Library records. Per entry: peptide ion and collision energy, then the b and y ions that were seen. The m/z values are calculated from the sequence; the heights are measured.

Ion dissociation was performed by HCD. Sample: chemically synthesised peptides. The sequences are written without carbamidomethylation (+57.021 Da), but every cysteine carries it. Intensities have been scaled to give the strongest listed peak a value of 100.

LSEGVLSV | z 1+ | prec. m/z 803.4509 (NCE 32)
686.372 (I=11.6) b7
599.340 (I=15.8) b6
486.256 (I=100.0) b5
387.187 (I=94.7) b4
330.166 (I=16.8) b3
318.202 (I=22.1) y3
205.118 (I=27.4) y2
201.123 (I=77.9) b2
118.086 (I=3.2) y1

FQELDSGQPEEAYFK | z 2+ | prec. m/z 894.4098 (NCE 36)
1512.685 (I=4.0) y13
1383.643 (I=5.0) y12
1270.559 (I=10.0) y11
1155.532 (I=12.0) y10
1068.500 (I=8.0) y9
1011.478 (I=1.0) y8
905.400 (I=1.0) b8
883.420 (I=79.0) y7
786.367 (I=4.0) y6
720.320 (I=2.0) b6
657.324 (I=19.0) y5
633.288 (I=3.0) b5
528.282 (I=31.0) y4
518.261 (I=3.0) b4
457.245 (I=28.0) y3
405.177 (I=51.0) b3
294.181 (I=31.0) y2
276.134 (I=100.0) b2
147.113 (I=14.0) y1

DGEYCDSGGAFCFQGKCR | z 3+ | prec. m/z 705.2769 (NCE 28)
1374.604 (I=3.0) y12
1287.572 (I=5.0) y11
1230.551 (I=5.0) y10
1173.529 (I=3.0) y9
1102.492 (I=11.0) y8
971.387 (I=3.0) y16++
955.424 (I=15.0) y7
906.866 (I=56.0) y15++
825.335 (I=100.0) y14++
795.393 (I=12.0) y6
745.319 (I=75.0) y13++
687.806 (I=50.0) y12++
648.325 (I=8.0) y5
644.290 (I=30.0) y11++
615.779 (I=10.0) y10++
587.268 (I=4.0) y9++
551.750 (I=11.0) y8++
520.266 (I=10.0) y4
478.215 (I=5.0) y7++
465.162 (I=7.0) b4
398.200 (I=2.0) y6++
335.150 (I=4.0) y2
302.098 (I=40.0) b3
175.119 (I=6.0) y1
173.056 (I=16.0) b2

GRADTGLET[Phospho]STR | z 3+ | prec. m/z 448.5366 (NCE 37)
800.390 (I=4.0) b8
671.347 (I=20.0) b7
558.263 (I=100.0) b6
501.242 (I=9.0) b5
400.194 (I=23.0) b4
363.199 (I=23.0) y3
285.167 (I=2.0) b3
279.635 (I=5.0) b6++
276.167 (I=10.0) y2
214.130 (I=4.0) b2
175.119 (I=18.0) y1

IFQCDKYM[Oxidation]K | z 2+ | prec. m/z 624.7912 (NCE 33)
1135.491 (I=21.0) y8
1102.470 (I=3.0) b8
988.423 (I=48.0) y7
955.434 (I=9.0) b7
860.364 (I=70.0) y6
792.371 (I=3.0) b6
700.333 (I=21.0) y5
664.276 (I=4.0) b5
585.307 (I=27.0) y4
568.249 (I=100.0) y8++
494.715 (I=28.0) y7++
457.212 (I=26.0) y3
430.686 (I=5.0) y6++
389.218 (I=15.0) b3
294.148 (I=24.0) y2
293.157 (I=1.0) y4++
261.160 (I=51.0) b2
147.113 (I=25.0) y1

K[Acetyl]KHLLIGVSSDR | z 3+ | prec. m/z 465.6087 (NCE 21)
846.468 (I=3.0) y8
832.540 (I=5.0) b7
775.519 (I=5.0) b6
733.384 (I=44.0) y7
662.435 (I=42.0) b5
620.300 (I=100.0) y6
610.854 (I=3.0) b11++
563.278 (I=17.0) y5
549.351 (I=21.0) b4
509.824 (I=5.0) b9++
466.308 (I=27.0) b8++
464.210 (I=47.0) y4
436.267 (I=9.0) b3
423.738 (I=3.0) y8++
416.774 (I=24.0) b7++
388.263 (I=60.0) b6++
377.178 (I=8.0) y3
367.196 (I=22.0) y7++
331.721 (I=63.0) b5++
310.654 (I=1.0) y6++
282.143 (I=4.0) y5++
275.179 (I=11.0) b4++
175.119 (I=5.0) y1